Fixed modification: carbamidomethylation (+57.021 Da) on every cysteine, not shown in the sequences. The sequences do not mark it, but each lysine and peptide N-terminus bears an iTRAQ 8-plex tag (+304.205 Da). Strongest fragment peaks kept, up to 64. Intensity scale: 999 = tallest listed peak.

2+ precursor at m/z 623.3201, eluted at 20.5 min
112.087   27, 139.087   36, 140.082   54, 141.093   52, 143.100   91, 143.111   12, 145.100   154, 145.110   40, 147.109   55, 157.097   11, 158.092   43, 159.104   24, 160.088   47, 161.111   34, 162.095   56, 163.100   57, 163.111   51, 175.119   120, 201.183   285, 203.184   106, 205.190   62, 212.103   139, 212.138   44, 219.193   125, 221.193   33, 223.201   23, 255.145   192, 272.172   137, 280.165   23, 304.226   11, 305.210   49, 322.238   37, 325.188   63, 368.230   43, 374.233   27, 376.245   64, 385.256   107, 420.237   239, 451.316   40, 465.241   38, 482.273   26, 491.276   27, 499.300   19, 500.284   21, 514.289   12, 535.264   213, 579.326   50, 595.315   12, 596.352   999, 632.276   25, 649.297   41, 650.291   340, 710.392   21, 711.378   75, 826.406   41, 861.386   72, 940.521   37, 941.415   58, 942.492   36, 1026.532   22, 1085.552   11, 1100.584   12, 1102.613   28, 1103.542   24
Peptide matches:
  DDN[+0.9840]PNLPR | very high
Calculated monoisotopic mass: 1244.6304 Da
Precursor error: -3.8 ppm
Backbone bonds with an ion: 7 of 7
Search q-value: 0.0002
Protein: Albumin (ALB, P02768)
Protein's organism: Homo sapiens
Neutral mass: 1244.626 Da
Residues the ladder does not order: none
Identified fragments:
112.09 → imm. R-NH3
158.09 → y1-NH3
175.12 → y1
212.10 → int(PN)
255.15 → y2-NH3
272.17 → y2
305.21 → tag ion
325.19 → int(PNL)
368.23 → y3-NH3
385.26 → y3
420.24 → b1
482.27 → y4-NH3
499.30 → y4
535.26 → b2
579.33 → y5-NH3
596.35 → y5
650.29 → b3
711.38 → y6
826.41 → y7
861.39 → b5

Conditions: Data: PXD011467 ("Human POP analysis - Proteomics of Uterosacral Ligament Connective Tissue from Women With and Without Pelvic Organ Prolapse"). The material is from Homo sapiens. Experimental condition: material: uterosacral ligament connective tissue. The sample was digested using trypsin. Instrument | Q Exactive.